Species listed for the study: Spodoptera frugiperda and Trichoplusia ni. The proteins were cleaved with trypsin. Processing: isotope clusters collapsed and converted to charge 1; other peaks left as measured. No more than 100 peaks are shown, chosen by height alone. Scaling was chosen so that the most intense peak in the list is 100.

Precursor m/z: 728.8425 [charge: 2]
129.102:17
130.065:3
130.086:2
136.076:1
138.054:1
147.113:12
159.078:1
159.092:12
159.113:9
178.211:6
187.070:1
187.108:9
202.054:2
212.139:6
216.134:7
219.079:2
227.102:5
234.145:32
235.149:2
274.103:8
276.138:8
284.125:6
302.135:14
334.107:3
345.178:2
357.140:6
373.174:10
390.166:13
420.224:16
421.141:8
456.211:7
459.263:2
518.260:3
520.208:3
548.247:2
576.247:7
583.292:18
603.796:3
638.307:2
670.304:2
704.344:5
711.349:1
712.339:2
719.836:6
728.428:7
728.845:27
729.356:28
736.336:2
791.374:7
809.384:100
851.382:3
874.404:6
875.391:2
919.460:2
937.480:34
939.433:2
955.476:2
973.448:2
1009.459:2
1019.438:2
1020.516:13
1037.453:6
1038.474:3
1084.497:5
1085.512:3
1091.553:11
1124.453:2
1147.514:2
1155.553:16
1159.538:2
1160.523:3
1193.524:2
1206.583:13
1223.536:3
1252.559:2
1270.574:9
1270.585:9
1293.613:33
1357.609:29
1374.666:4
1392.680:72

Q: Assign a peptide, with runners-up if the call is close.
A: VSDAM[+15.9949]KPEYWSK
ID confidence: 99%

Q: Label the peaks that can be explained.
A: y1+ = 147.113, y2+ = 234.145, y3+ = 420.224, y4+ = 583.292, y5+ = 712.339, y6+ = 809.384, y7+ = 937.480, y9+ = 1155.553, y10+ = 1270.574, y11+ = 1357.609, b2+ = 187.108, b3+ = 302.135, b4+ = 373.174, b5+ = 520.208, b8+ = 874.404, b9+ = 1037.453, b10+ = 1223.536, y1-H2O+ = 129.102, y1-NH3+ = 130.086, y2-H2O+ = 216.134, y6-H2O+ = 791.374, y7-H2O+ = 919.460, y8-CH4SO+ = 1020.516, y9-CH4SO+ = 1091.553, y10-CH4SO+ = 1206.583, y10-H2O+ = 1252.559, y11-CH4SO+ = 1293.613, y11-H2O++ = 670.304, b3-H2O+ = 284.125, b5-CH4SO+ = 456.211, b10-CH4SO+ = 1159.538, a2+ = 159.113, a4+ = 345.178, precursor-H2O++ = 719.836, precursor++ = 728.845, int. DA-CO = 159.078, int. DA = 187.070, int. AM[+15.9949] = 219.079, int. PE = 227.102, int. SDA = 274.103, int. M[+15.9949]K = 276.138, int. DAM[+15.9949] = 334.107, int. PEY = 390.166, int. SDAM[+15.9949] = 421.141, int. KPEY = 518.260, int. PEYW = 576.247, imm(Y) = 136.076, imm(W) = 159.092, y2+ isotope = 235.149

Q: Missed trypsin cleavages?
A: Missed cleavages: none.

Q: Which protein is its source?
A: Eukaryotic translation initiation factor 3 subunit C (LOC118274724, A0A2H1V5U3, Spodoptera frugiperda), residues 369 to 380 (other genes whose proteins hold it: 1).

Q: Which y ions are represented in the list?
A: y1, y2, y3, y4, y5, y6, y7, y9, y10 and y11.